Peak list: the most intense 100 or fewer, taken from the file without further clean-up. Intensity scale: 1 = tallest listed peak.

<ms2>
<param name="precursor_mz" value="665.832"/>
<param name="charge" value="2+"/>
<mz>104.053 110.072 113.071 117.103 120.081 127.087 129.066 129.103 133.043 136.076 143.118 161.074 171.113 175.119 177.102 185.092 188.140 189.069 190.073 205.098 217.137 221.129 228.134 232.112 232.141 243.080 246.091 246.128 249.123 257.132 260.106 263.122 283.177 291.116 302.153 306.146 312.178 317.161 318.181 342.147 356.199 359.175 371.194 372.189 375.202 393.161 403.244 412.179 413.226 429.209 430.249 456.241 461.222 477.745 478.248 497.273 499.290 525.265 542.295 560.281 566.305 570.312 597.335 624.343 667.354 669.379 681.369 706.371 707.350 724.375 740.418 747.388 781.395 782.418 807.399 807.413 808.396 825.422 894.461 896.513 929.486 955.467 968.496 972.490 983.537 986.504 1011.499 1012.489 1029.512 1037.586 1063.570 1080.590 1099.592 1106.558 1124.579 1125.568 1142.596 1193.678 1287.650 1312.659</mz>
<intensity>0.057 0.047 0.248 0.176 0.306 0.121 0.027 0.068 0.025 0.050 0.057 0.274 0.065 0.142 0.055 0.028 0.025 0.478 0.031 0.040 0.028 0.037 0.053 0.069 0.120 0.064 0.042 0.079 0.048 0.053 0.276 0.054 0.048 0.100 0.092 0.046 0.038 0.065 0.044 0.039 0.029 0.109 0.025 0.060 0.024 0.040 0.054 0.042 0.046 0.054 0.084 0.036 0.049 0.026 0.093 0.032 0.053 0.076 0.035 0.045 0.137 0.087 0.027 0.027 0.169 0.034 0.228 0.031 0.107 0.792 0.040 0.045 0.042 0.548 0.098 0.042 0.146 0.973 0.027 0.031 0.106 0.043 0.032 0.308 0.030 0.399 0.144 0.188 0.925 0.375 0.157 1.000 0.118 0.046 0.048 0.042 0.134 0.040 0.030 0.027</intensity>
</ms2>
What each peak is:
m/z 825.422: y(7)
m/z 1029.512: y(9)
m/z 724.375: y(6)
m/z 189.069: b(2)
m/z 972.490: y(8)
m/z 120.081: F immonium
m/z 161.074: a(2)
m/z 1012.489: y(9)-NH3
m/z 808.396: y(7)-NH3
m/z 1011.499: y(9)-H2O
m/z 175.119: y(1)
m/z 566.305: y(4)
m/z 1142.596: y(10)
m/z 232.141: y(2)
m/z 359.175: b(4)
m/z 707.350: y(6)-NH3
m/z 302.153: b(3)
m/z 171.113: LG internal
m/z 104.053: M immonium
m/z 143.118: LG-CO internal
m/z 177.102: GF-CO internal
m/z 403.244: y(3)
m/z 136.076: Y immonium
m/z 1124.579: y(10)-H2O
m/z 249.123: FT internal
m/z 306.146: GFT internal
m/z 318.181: LGF internal
m/z 955.467: y(8)-NH3
m/z 1125.568: y(10)-NH3
m/z 807.413: y(7)-H2O
m/z 205.098: GF internal
m/z 221.129: FT-CO internal
m/z 706.371: y(6)-H2O
m/z 190.073: b(2) iso1
m/z 477.745: y(8)-H2O 2+
Call: GMLGFTGTYK(+43.01)GR (confidence 90%)
Mods: carbamylation on K10; Chemical formula: C58H91N17O17S; Calculated monoisotopic mass: 1329.6500 Da; Share of listed intensity explained: 49%; Cleavages seen: 9 of 11; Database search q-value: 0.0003; Protein: Purine nucleoside phosphorylase DeoD-type (deoD, A0A144DXX3); Position in protein: 45-56; Species: Enterobacter cloacae; Observed mass: 1329.649 Da

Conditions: The sample is from Enterobacter cloacae. The study tests whether the membrane-permeabilizing enhancer NV716 lets oxadiazolone (OX) and cyclipostin/cyclophostin (CyC) inhibitors act on Enterobacter cloacae. It identifies their protein targets by click-chemistry activity-based protein profiling. Cultures were treated with alkyne probes iBPyneOX or CyC32yne plus NV716, or DMSO plus NV716 as the control. Biotin-clicked proteins were enriched on streptavidin and compared by label-free quantification. Sample details: strain: ATCC 23355; material: cell lysate; extract: streptavidin enrichment of click-labelled proteins. Digestion enzyme: trypsin. Acquisition instrument: Q Exactive Plus. Note that fragments of known charge are reported as if singly charged.